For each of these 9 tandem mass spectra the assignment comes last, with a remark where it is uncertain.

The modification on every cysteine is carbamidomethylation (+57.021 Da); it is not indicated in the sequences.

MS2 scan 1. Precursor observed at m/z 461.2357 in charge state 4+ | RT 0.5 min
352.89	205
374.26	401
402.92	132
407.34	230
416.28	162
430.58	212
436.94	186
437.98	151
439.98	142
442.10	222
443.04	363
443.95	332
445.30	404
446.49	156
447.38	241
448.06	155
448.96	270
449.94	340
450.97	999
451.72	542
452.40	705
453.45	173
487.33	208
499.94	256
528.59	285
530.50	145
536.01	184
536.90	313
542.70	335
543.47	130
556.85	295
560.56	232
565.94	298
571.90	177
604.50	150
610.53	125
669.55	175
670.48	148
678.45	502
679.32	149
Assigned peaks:
374.26 y4
487.33 y5 +I
536.90 y10²⁺
542.70 y14³⁺
678.45 b11²⁺
Sequence: TDKVYYH[+15.9949]HTGHIGGIK
Reliability: less likely
Other possibilities: TDKVYYHH[+15.9949]TGHIGGIK - less likely; TDKVYYHHTGH[+15.9949]IGGIK - less likely

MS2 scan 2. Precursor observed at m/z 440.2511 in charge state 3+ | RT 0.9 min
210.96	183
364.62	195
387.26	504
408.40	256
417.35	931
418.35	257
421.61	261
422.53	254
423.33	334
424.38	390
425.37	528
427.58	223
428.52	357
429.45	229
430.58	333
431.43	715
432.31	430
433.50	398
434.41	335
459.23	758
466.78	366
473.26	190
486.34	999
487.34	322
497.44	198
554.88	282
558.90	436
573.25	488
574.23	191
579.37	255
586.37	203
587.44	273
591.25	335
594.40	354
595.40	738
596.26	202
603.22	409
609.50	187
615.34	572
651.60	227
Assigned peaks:
387.26 y3 +IVR
486.34 y4 +V
615.34 y5 +E
497.44 y8²⁺ +KHI
554.88 y9²⁺ +D
603.22 y10²⁺ +N[-17.0265]
210.96 b2 +IN[-17.0265]
591.25 b5 +DKH
417.35 b7²⁺ +IE
466.78 b8²⁺ +V
408.40 b7-H2O²⁺
487.34 y4 isotope
Sequence: IN[-17.0265]DKHIEVIVR
Reliability: more likely than not

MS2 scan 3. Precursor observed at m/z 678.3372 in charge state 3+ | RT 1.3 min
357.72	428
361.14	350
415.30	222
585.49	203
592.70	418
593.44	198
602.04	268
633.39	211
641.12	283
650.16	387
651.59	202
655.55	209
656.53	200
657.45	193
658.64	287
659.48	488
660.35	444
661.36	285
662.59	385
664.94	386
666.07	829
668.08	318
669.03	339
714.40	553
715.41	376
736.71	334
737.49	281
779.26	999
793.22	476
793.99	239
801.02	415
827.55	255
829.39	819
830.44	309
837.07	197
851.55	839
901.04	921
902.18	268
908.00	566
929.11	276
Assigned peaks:
361.14 y2 +WR
585.49 y9²⁺
736.71 y12²⁺ +MGD
801.02 y13²⁺ +Q
851.55 y14²⁺ +T
908.00 y15²⁺ +L
658.64 b12²⁺
779.26 b14²⁺ +IK
827.55 b15-H2O²⁺
Sequence: GCLTQMGDIPLEIKDWR isolated at M+1
Reliability: almost certain
Elemental formula: C88H142N24O27S2
Order taken from the database: G1-C2, M6-D8, I9-E12, I13-K14, W16-R17

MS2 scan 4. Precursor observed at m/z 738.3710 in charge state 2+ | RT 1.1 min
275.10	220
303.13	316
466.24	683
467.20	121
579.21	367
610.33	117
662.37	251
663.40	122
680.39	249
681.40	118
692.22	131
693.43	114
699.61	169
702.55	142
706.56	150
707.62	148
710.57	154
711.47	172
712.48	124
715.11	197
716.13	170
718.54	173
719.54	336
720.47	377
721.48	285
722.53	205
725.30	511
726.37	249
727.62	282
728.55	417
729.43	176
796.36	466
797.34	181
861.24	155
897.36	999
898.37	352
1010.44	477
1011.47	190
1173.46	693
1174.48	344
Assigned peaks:
610.33 y6
725.30 y7 +D
796.36 y8 +A
897.36 y9 +T
1010.44 y10 +I
1173.46 y11 +Y
303.13 b2 +[+26.0157]-IY
466.24 b3 +Y
579.21 b4 +I
680.39 b5 +T
662.37 b5-H2O
275.10 a2
467.20 b3 isotope
663.40 b5-H2O isotope
681.40 b5 isotope
726.37 y7 isotope
797.34 y8 isotope
898.37 y9 isotope
1011.47 y10 isotope
1174.48 y11 isotope
Sequence: [+26.0157]-IYYITADSYAAAK
Reliability: more likely than not

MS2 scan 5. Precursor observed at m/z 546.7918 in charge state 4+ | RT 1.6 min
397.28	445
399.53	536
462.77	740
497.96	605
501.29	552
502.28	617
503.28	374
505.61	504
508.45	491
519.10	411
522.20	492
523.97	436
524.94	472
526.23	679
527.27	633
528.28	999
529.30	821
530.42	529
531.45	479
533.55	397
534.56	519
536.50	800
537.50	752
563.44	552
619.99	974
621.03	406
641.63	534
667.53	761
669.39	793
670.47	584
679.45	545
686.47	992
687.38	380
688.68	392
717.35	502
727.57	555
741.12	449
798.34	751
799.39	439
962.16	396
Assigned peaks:
669.39 y6
397.28 b4
526.23 b5 +E
497.96 b10²⁺
962.16 b18²⁺
798.34 y7 or b8
Sequence: AILVESGQPVEFDEPLVVIE isolated at M+1
Reliability: less likely

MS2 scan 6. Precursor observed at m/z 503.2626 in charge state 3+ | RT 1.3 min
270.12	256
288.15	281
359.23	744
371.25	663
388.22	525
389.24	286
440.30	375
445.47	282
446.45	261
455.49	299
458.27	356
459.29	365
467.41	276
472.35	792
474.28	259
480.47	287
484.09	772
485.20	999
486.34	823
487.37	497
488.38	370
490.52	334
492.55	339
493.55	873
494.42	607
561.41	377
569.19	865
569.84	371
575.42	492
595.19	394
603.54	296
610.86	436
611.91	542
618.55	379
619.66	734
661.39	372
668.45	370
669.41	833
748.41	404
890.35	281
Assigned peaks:
288.15 y2 +IR
359.23 y3 +A
472.35 y4 +I
748.41 y6 +EF
569.19 y9²⁺ +P[+15.9949]EM[+15.9949]
669.41 y11²⁺ +VT
270.12 b3 +GIV
371.25 b4 +T
445.47 b8²⁺
575.42 b10²⁺ +FI
610.86 b11²⁺ +A
Sequence: GIVTP[+15.9949]EM[+15.9949]EFIAIR
Reliability: highly likely
Elemental formula: C67H110N16O21S
Precursor error: -6.1 ppm
Order taken from the database: G1-I2, P5-M7, I12-R13

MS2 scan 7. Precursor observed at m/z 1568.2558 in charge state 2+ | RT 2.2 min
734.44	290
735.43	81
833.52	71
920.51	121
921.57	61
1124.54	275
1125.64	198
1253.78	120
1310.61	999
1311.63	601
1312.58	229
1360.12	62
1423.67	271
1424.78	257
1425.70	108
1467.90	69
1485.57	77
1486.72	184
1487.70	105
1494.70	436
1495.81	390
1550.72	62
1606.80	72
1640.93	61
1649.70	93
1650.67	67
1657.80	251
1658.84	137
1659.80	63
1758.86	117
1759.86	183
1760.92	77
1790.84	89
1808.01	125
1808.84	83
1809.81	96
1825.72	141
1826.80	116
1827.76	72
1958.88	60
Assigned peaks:
734.44 y8
833.52 y9 +V
920.51 y10 +S
1124.54 y12 +GF
1253.78 y13 +E
1310.61 y14 +G
1423.67 y15 +I
1494.70 y16 +A
1657.80 y17 +Y
1758.86 y18 +T
1958.88 y20 +SL
1825.72 b18
735.43 y8 isotope
921.57 y10 isotope
1125.64 y12 isotope
1311.63 y14 isotope
1424.78 y15 isotope
1495.81 y16 isotope
1658.84 y17 isotope
1826.80 b18 isotope
Sequence: SLLNQN[+0.9840]GDGYGGSLTYAIGEGFSVGGAITTSK
Reliability: about even
Other possibilities: SLLN[+0.9840]QNGDGYGGSLTYAIGEGFSVGGAITTSK - less likely; SLLNQ[+0.9840]NGDGYGGSLTYAIGEGFSVGGAITTSK - less likely

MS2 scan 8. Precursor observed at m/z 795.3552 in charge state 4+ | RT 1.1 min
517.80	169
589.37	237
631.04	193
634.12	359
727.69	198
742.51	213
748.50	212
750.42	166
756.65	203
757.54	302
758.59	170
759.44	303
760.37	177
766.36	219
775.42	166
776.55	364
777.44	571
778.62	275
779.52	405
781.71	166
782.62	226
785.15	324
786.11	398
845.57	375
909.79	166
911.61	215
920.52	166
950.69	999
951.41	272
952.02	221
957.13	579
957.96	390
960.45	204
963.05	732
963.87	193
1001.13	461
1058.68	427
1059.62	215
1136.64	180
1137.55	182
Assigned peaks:
960.45 y10
845.57 y16²⁺
950.69 y18²⁺ +PI
634.12 y18³⁺
1001.13 y19²⁺ +T
1058.68 y20²⁺ +D
1136.64 y22²⁺ +GV
589.37 b10²⁺
Sequence: CM[+15.9949]QMAMHGVDTPIDYLNSHGTSTPVGDVK isolated at M+1
Reliability: about even
Other possibilities: CMQMAM[+15.9949]HGVN[+0.9840]TPIDYLNSHGTSTPVGDVK isolated at M+1 - less likely

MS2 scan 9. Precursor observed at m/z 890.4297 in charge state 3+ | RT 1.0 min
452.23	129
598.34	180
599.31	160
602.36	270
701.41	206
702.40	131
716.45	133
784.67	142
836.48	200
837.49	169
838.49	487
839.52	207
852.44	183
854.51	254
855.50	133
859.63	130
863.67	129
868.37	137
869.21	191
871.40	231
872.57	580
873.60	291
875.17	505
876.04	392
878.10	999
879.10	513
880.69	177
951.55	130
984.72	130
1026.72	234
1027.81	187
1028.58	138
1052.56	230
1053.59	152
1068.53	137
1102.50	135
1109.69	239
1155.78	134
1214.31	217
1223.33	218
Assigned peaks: none made
Sequence: no reliable match

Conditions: Digestion: trypsin. Data acquired on LTQ Orbitrap Velos. Fragments were measured at unit resolution, so match them within 0.5 m/z.